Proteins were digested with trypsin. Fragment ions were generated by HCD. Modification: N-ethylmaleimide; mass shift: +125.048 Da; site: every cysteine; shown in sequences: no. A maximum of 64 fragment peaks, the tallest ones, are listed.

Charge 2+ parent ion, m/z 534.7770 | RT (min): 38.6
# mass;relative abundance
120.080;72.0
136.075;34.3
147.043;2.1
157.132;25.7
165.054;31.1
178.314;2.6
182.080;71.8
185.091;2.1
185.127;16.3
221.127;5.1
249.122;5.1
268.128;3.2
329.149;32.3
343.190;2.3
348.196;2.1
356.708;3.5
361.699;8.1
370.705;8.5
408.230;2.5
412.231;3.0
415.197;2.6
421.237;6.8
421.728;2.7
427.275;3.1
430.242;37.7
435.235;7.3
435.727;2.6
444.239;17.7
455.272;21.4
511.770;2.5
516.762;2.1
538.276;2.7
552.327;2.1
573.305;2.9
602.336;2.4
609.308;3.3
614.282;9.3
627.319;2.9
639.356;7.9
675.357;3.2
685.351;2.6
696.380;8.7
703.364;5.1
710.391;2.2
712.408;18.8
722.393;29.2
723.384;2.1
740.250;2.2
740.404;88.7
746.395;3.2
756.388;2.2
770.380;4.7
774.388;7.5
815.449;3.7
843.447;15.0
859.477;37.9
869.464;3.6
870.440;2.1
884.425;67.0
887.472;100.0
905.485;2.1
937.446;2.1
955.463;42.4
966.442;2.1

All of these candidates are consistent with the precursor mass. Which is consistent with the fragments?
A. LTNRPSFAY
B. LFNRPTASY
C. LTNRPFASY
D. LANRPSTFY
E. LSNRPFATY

LANRPSTFY (D).

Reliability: almost certain
Interpreted peaks: 182.080 (y1), 329.149 (y2), 614.282 (y5), 770.380 (y6), 884.425 (y7), 955.463 (y8), 185.127 (b2), 455.272 (b4), 552.327 (b5), 639.356 (b6), 740.404 (b7), 370.705 (b7²⁺), 887.472 (b8), 444.239 (b8²⁺), 937.446 (y8-H2O), 722.393 (b7-H2O), 723.384 (b7-NH3), 361.699 (b7-H2O²⁺), 869.464 (b8-H2O), 870.440 (b8-NH3), 435.235 (b8-H2O²⁺), 435.727 (b8-NH3²⁺), 157.132 (a2), 427.275 (a4), 712.408 (a7), 859.477 (a8), 185.091 (int. PS), 221.127 (int. TF-CO), 249.122 (int. TF), 120.080 (F immonium), 136.075 (Y immonium)